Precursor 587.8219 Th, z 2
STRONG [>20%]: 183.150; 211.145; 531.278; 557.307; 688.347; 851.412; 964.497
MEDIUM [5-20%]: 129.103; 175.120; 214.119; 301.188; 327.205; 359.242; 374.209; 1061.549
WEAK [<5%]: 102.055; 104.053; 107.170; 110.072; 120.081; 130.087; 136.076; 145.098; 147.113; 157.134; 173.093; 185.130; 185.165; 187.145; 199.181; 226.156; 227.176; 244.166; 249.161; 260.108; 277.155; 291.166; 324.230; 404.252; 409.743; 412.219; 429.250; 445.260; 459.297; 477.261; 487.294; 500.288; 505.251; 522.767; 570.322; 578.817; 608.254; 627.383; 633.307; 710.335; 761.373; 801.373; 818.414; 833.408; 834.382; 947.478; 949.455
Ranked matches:
1) IPIYMGAQGPK, almost certain, 99%
Mass error: +6.5 ppm; Intensity explained: 87%; Bond coverage: 10 of 10; Organism: Methanococcus maripaludis; Stretches of unproven order: none
Annotated peaks: y1 (147.113) | y2 (244.166) | y3 (301.188) | y4 (429.250) | y5 (500.288) | y6 (557.307) | y7 (688.347) | y8 (851.412) | y9 (964.497) | y10 (1061.549) | y10^2+ (531.278) | b2 (211.145) | b3 (324.230) | b4 (487.294) | y1-18 (129.103) | y1-17 (130.087) | y2-18 (226.156) | y4-17 (412.219) | y8-17 (834.382) | y9-17 (947.478) | y10-17^2+ (522.767) | a2 (183.150) | a4 (459.297) | precursor-18^2+ (578.817) | int IY-28 (249.161) | int MGA (260.108) | int IY (277.155) | int PIY (374.209) | int PIYM (505.251) | int PIYMGA (633.307) | imm. M (104.053) | imm. Y (136.076)

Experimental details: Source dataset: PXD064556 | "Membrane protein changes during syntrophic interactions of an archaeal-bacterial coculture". Species listed for the study: Nitratidesulfovibrio vulgaris str. Hildenborough and Methanococcus maripaludis S2. Sample conditions: material: whole cells; medium: CCMA medium, anaerobic, 37 °C; time: stationary phase. Enzyme used for proteolysis: trypsin. Instrument: Orbitrap Exploris 480 (fragmentation by HCD).